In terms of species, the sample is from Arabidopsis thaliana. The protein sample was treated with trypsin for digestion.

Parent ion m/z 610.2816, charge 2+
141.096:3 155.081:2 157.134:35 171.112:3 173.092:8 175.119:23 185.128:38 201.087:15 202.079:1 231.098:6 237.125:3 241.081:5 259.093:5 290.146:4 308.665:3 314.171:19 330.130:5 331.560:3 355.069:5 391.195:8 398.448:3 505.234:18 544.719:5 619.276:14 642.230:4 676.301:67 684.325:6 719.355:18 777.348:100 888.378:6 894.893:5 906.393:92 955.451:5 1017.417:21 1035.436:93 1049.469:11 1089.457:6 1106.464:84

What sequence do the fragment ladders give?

Taking the precursor at m/z 610.2816 with its charge of 2+, we get a neutral mass of 1218.549 Da.

y series read C-terminus first; origin at water plus a proton (19.018):
y1 175.119: +156.101 = R
y2 290.146: +115.027 = D
y3 391.195: +101.049 = T
y4 505.234: +114.039 = N
y5 619.276: +114.042 = N
y6 676.301: +57.025 = G
y7 777.348: +101.047 = T
y8 906.393: +129.045 = E
y9 1035.436: +129.043 = E
y10 1106.464: +71.028 = A
Gap between the last y ion and the whole peptide (MH+): 113.09 = L/I

Series: b; read from: N-terminus; start: a proton (1.007):
b2 185.128: +184.121 = a gap that could be A + L/I
b3 314.171: +129.043 = E

The peptide IAEETGNNTDR is the match, with a theoretical mass of 1218.548 Da. Telling L from I takes more than these masses.

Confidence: 99%
Peak identities: 157.13 a_2, 173.09 int(AE-CO), 175.12 y_1, 185.13 b_2, 201.09 int(AE), 231.10 int(ET), 241.08 int(EE-H2O), 259.09 int(EE), 290.15 y_2, 314.17 b_3, 330.13 int(AEE), 391.20 y_3, 505.23 y_4, 619.28 y_5, 676.30 y_6, 777.35 y_7, 888.38 y_8-H2O, 906.39 y_8, 1017.42 y_9-H2O, 1035.44 y_9, 1089.46 y_10-NH3, 1106.46 y_10